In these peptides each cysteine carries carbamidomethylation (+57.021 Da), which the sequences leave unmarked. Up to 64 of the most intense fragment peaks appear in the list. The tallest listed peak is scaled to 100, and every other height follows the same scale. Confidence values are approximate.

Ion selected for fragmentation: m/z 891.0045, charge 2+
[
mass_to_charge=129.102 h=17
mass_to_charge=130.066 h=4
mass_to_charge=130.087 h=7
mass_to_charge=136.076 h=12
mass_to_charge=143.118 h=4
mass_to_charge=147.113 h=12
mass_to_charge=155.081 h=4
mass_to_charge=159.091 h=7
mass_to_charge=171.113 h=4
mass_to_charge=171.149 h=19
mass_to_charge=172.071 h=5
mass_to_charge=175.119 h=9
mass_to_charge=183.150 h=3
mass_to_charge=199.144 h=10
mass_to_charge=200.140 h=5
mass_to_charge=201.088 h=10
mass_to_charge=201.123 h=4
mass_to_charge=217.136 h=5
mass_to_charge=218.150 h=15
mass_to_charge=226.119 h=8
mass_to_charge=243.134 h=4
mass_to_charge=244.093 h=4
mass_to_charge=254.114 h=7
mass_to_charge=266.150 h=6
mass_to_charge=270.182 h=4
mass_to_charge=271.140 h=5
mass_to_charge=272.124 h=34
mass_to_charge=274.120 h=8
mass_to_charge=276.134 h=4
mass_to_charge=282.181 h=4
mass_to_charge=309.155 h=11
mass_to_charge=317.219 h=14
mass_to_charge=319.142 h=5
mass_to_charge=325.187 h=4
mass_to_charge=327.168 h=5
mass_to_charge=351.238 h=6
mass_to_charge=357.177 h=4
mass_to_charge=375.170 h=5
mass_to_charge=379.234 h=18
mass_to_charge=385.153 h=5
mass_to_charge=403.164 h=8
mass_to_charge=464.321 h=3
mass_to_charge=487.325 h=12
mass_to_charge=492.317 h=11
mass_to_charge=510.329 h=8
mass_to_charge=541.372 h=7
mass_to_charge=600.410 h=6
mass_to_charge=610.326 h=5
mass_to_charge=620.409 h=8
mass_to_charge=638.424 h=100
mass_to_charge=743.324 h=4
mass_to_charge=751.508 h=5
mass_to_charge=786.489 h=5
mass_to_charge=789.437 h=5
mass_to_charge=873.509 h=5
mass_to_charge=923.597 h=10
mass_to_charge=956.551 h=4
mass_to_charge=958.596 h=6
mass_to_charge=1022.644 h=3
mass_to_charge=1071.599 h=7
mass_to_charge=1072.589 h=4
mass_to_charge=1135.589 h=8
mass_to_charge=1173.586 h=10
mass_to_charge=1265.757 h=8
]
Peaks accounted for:
129.102 y1-H2O
130.087 y1-NH3
147.113 y1
201.088 b2
244.093 internal GAD
254.114 b3-H2O
266.150 internal PPA
272.124 b3
274.120 internal AAM
282.181 internal PAI
357.177 internal IGAD
375.170 a4
379.234 internal IPPA
385.153 b4-H2O
403.164 b4
492.317 internal PPAIL
541.372 y5
638.424 y6
751.508 y7
923.597 y9
1265.757 y13
Possible peptides: {"EAAMIGADVATIPPAILK": "highly likely, 90%"}
Modified residues: none | Elemental formula: C80H137N19O24S | Calculated mass: 1779.9805 Da | Mass error: +7.9 ppm | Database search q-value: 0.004 | From protein: Probable transaldolase (tal, N0BBE3) | Residues: 174-191 | Residues the ladder does not order: E1-A2, G6-V9, A10-T11, P14-L17

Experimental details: The specimen is from Hyphomicrobium sp. MC8b. Sample details: strain: MC8b; material: cells; medium: mineral minimal medium; time: exponential phase; genome: PRJEB40967. The protein sample was treated with trypsin for digestion. Source instrument: Q Exactive HF.